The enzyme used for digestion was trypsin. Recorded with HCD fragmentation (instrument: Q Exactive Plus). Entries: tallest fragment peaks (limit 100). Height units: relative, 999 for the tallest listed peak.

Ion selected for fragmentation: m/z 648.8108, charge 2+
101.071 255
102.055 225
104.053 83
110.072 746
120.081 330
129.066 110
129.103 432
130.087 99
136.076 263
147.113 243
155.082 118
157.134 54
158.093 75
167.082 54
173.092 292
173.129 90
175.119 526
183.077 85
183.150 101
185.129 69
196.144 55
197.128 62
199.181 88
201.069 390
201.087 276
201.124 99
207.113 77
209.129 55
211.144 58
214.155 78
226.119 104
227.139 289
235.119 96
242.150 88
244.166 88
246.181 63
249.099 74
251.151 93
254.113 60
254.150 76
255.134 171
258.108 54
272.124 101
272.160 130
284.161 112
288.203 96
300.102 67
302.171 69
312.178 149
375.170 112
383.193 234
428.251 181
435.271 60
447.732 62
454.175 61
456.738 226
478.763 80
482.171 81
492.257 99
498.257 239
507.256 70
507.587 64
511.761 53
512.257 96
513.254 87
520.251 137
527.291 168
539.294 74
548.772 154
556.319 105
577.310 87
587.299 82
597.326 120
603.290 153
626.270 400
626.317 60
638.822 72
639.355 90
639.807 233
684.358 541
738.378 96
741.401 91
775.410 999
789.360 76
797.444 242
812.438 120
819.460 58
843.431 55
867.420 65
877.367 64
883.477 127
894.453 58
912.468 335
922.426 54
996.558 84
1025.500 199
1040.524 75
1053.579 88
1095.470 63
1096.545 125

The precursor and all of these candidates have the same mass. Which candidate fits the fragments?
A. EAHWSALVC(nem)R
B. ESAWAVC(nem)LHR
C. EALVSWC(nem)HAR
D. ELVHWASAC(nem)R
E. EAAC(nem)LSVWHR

Final answer: E, EAAC(nem)LSVWHR. Counting the matched b and y ions gives 6 for A, 2 for B, 4 for C, 3 for D and 12 for E.

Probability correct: 99%
Peaks accounted for: 110.072 immonium H; 684.358 y5; 175.119 y1; 173.092 a2; 201.087 b2; 797.444 y6; 498.257 y3; 639.807 p-H2O^2; 102.055 a1; 1025.500 y7; 548.772 y8^2; 312.178 y2; 1096.545 y8; 597.326 y4; 272.124 b3; 513.254 y7^2; 183.077 b2-H2O; 482.171 b4-H2O; 158.093 y1-NH3; 254.113 b3-H2O
Looks chimeric with: TSILAAANPINGR/2 at m/z 649.36, with 302.171 b3; 556.319 y5; 741.401 y7; 812.438 y8; 883.477 y9; 996.558 y10